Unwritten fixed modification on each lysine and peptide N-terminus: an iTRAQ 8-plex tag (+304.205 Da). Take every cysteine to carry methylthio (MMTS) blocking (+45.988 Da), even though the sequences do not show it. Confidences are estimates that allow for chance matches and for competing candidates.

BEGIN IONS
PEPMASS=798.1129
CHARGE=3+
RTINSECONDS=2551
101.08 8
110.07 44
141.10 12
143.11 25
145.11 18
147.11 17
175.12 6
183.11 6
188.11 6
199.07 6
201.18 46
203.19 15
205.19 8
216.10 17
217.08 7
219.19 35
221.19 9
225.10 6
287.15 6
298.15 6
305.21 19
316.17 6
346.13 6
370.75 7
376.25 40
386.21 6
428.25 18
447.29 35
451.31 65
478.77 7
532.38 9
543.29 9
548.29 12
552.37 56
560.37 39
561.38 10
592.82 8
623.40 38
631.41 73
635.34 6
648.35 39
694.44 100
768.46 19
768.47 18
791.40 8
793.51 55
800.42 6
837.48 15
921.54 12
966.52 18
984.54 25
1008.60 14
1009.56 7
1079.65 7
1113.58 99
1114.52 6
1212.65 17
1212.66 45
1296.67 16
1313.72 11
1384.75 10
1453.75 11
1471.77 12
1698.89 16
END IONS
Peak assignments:
y1 451.31
y2 552.37
y3 623.40
y4 694.44
y5 793.51
y7 1008.60
y8 1079.65
b1 376.25
b2 447.29
b3 560.37
b4 631.41
b5 768.46
b6++ 428.25
b7 984.54
b8 1113.58
b9 1212.65
b10 1313.72
b11 1384.75
b12 1471.77
b13++ 800.42
b14 1698.89
b6-H2O 837.48
b7-H2O 966.52
b8-H2O++ 548.29
b10-H2O++ 648.35
b12-H2O 1453.75
b13-H2O++ 791.40
a3 532.38
int(HS) 225.10
int(SEE) 346.13
int(ASQV) 386.21
cleaved tag 305.21
Peptide call: AALAHSEEVTASQVAATK - 99%
Calculated mass: 2391.3219 Da; Bonds covered: 17 of 17; From protein: Plectin (PLEC, Q15149); Order not fixed by the main ion series: none

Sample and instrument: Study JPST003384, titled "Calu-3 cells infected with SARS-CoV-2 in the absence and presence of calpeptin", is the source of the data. Source organism: Homo sapiens. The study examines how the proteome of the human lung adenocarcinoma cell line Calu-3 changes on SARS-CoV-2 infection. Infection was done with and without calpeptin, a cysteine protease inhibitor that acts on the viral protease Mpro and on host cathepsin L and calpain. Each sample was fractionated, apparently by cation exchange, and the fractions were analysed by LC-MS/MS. Recorded for this sample: strain: Calu-3; material: cells. The protease here was trypsin. Instrument | TripleTOF 5600.